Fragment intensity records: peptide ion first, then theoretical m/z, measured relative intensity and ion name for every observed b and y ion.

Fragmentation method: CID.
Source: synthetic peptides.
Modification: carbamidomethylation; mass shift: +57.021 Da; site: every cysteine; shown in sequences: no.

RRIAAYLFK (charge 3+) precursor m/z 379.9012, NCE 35
m/z 496.295 (999) [b8++]
m/z 422.761 (709) [b7++]
m/z 497.331 (440) [b4]
m/z 366.219 (180) [b6++]
m/z 147.113 (110) [y1]
m/z 294.181 (60) [y2]
m/z 844.515 (40) [b7]
m/z 284.688 (20) [b5++]
m/z 407.265 (20) [y3]
m/z 570.329 (20) [y4]
m/z 731.431 (20) [b6]
m/z 157.108 (10) [b2++]
m/z 641.366 (10) [y5]

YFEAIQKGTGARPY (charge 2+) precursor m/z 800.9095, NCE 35
m/z 721.363 (999) [y7]
m/z 977.516 (699) [y9]
m/z 661.846 (470) [b12++]
m/z 849.458 (470) [y8]
m/z 645.844 (300) [y12++]
m/z 719.378 (290) [y13++]
m/z 511.219 (270) [b4]
m/z 581.322 (270) [y11++]
m/z 710.373 (260) [b13++]
m/z 1090.600 (230) [y10]
m/z 563.294 (160) [y5]
m/z 664.341 (160) [y6]
m/z 311.139 (150) [b2]
m/z 1161.637 (120) [y11]
m/z 1322.685 (120) [b12]
m/z 440.182 (110) [b3]
m/z 624.303 (110) [b5]
m/z 752.361 (90) [b6]
m/z 1290.680 (90) [y12]
m/z 279.134 (60) [y2]
m/z 1038.526 (60) [b9]
m/z 435.235 (50) [y3]
m/z 880.456 (50) [b7]
m/z 937.478 (50) [b8]
m/z 506.272 (40) [y4]
m/z 545.804 (40) [y10++]
m/z 1166.584 (30) [b11]
m/z 425.233 (20) [y8++]
m/z 489.262 (20) [y9++]
m/z 1095.547 (20) [b10]

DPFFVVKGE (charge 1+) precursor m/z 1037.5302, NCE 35
m/z 922.503 (999) [y8]
m/z 705.361 (480) [b6]
m/z 606.292 (330) [b5]
m/z 833.456 (180) [b7]
m/z 890.477 (140) [b8]
m/z 507.224 (70) [b4]
m/z 678.382 (70) [y6]
m/z 825.451 (70) [y7]
m/z 432.245 (30) [y4]
m/z 333.177 (20) [y3]
m/z 531.314 (20) [y5]
m/z 360.155 (10) [b3]